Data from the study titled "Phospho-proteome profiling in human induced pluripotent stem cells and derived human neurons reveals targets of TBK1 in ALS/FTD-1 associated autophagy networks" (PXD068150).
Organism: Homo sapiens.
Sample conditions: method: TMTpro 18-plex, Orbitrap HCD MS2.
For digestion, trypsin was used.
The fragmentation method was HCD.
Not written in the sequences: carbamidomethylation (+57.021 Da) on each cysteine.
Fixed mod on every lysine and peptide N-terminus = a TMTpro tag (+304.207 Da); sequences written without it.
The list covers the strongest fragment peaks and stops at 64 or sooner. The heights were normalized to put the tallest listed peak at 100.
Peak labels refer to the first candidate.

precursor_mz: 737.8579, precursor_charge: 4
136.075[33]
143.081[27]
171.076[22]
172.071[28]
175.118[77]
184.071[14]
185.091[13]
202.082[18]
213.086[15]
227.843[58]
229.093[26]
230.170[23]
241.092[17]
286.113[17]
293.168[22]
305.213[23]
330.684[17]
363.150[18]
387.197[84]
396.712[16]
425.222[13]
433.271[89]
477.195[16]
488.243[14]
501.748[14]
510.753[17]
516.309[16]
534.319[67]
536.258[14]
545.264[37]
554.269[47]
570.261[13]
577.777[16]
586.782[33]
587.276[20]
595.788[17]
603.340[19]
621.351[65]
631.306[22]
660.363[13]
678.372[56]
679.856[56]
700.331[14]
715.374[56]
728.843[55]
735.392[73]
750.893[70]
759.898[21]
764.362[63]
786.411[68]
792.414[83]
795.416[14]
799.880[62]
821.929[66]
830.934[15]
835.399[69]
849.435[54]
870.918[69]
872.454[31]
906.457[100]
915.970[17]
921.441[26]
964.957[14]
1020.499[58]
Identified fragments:
- 175.118: y1
- 387.197: y3
- 700.331: y9++
- 728.843: y10++
- 764.362: y11++
- 799.880: y12++
- 835.399: y13++
- 870.918: y14++
- 921.441: y15++
- 964.957: y16++
- 433.271: b1
- 534.319: b2
- 621.351: b3
- 678.372: b4
- 735.392: b5
- 792.414: b6
- 849.435: b7
- 906.457: b8
- 1020.499: b9
- 570.261: y5-H3PO4
- 679.856: y10-H3PO4++
- 715.374: y11-H3PO4++
- 750.893: y12-H3PO4++
- 786.411: y13-H3PO4++
- 821.929: y14-H3PO4++
- 872.454: y15-H3PO4++
- 915.970: y16-H3PO4++
- 516.309: b2-H2O
- 603.340: b3-H2O
- 660.363: b4-H2O
- 143.081: int AA
- 172.071: int GN
- 184.071: int NS-H2O
- 185.091: int PD-CO
- 202.082: int NS
- 213.086: int PD
- 229.093: int GGN
- 286.113: int GGGN
- 305.213: intact tag
Likeliest peptide: QTSGGGGGNSTAAAAGGNQKNS(+79.97)PDR, very strong
Chemical formula: C102[13C]14H193N36[15N]4O47P
Monoisotopic mass: 2947.4030 Da
Error: -0.2 ppm
Intensity explained: 76%
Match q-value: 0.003
Source protein: Transcription factor SOX-2 (SOX2, P48431)
Stretches of unproven order: G17-S22, P23-D24